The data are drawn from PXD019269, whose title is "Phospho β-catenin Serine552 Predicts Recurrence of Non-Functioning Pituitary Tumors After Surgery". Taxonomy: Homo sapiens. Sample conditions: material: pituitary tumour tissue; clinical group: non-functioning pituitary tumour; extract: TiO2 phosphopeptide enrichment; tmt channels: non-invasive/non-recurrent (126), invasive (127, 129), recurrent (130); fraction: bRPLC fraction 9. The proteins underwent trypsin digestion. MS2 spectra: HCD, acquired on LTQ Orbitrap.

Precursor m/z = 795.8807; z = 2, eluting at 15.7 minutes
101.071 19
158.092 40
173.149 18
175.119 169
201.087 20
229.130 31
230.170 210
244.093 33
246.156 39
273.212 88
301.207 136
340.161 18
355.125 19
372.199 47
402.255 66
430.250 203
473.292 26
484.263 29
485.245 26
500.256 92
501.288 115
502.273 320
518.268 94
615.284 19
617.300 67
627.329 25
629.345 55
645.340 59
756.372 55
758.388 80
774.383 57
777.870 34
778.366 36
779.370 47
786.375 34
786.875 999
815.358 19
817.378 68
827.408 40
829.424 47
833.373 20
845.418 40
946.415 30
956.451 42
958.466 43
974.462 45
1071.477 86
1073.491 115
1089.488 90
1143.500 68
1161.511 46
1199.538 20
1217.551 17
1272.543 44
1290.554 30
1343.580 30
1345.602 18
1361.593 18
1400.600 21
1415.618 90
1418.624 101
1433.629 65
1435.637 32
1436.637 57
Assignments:
- y1 +R, 175.119
- y2 +A, 246.156
- y10, 1161.511
- b2 +[+229.1629]-EA, 430.250
- b3 +A, 501.288
- b4 +Q, 629.345
- b10, 1345.602
- y1-NH3, 158.092
- y2-NH3, 229.130
- y10-H2O, 1143.500
- a2, 402.255
- a3, 473.292
- precursor-H2O 2+, 786.875
- imm Q, 101.071
- intact tag, 230.170
Likeliest peptide: [+229.1629]-EAAQAIFAS[+79.9663]M[+15.9949]AR
Chance of being right: 0.65
Other candidates: [+229.1629]-AEAQAIFAS[+79.9663]M[+15.9949]AR, probability 0.25
Two adjacent residues could be the other way round.
Observed mass: 1589.747 Da